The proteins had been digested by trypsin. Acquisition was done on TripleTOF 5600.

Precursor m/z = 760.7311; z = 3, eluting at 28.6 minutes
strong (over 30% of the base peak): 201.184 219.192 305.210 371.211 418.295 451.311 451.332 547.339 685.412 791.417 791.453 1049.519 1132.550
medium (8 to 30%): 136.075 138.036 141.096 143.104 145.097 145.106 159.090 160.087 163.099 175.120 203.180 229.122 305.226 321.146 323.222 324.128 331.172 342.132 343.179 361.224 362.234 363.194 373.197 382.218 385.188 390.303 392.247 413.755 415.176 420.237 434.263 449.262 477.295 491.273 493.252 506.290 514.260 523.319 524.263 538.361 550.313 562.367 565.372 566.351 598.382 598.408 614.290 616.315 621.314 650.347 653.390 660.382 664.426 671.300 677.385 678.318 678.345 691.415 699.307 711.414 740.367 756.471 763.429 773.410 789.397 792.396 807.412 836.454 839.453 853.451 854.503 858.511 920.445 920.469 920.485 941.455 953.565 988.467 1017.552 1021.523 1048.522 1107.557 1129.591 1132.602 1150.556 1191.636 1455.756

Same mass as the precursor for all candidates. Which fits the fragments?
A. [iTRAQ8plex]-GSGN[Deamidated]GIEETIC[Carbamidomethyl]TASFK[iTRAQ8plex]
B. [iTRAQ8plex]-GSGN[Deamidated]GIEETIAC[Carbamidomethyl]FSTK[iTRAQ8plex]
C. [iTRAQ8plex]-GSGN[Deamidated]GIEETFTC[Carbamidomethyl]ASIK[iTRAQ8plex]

A - [iTRAQ8plex]-GSGN[Deamidated]GIEETIC[Carbamidomethyl]TASFK[iTRAQ8plex].

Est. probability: 99%
Peak annotations:
362.234: b1
449.262: b2
451.311: y1
506.290: b3
598.382: y2
621.314: b4
650.347: a5
678.345: b5
685.412: y3
756.471: y4
763.429: a6
773.410: b6-H2O
791.417: b6
920.469: b7
1017.552: y6
1049.519: b8
1132.550: b9-H2O
1150.556: b9